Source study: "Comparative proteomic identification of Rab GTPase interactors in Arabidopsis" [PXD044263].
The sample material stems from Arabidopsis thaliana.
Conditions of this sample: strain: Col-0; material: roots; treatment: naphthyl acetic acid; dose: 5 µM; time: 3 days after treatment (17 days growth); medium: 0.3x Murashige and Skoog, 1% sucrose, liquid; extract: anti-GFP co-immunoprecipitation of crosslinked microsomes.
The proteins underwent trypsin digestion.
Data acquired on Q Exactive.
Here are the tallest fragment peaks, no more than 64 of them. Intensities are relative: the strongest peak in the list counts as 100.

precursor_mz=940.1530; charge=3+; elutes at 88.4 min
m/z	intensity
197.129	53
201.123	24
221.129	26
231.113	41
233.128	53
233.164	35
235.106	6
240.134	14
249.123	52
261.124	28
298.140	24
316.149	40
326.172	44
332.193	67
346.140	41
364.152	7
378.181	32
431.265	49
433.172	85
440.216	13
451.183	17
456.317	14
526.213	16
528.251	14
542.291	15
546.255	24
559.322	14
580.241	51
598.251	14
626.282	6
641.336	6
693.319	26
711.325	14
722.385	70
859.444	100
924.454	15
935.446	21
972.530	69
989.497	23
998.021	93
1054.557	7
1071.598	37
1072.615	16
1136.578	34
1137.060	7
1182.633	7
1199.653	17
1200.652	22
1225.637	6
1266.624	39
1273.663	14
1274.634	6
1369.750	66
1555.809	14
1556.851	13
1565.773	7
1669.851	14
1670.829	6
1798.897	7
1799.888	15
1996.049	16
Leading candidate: ISDFTFIPVENGEGLQVLHYQVGQK, confident, 99%
Molecular formula: C129H196N32O39
Precursor error: +1.2 ppm
Matched intensity: 66%
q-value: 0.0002
Measured neutral mass: 2817.437 Da
Fragment matches:
859.444: y7
998.021: y18²⁺
722.385: y6
972.530: y8
332.193: y3
1369.750: y12
197.129: int PV
249.123: int FT
431.265: y4
326.172: int PVE
231.113: int FT-H2O
346.140: int DFT-H2O
316.149: b3
1071.598: y9
693.319: b6-H2O
221.129: int FT-CO
201.123: b2
298.140: b3-H2O
546.255: b5-H2O
989.497: y18-NH3²⁺
1200.652: y10+i
1199.653: y10
451.183: int SDFT
542.291: y5-NH3
1669.851: y15
559.322: y5
711.325: b6
1555.809: y14
440.216: int PVEN
364.152: int DFT
1798.897: y16
1054.557: y19²⁺
1182.633: y10-NH3
626.282: int PVENGE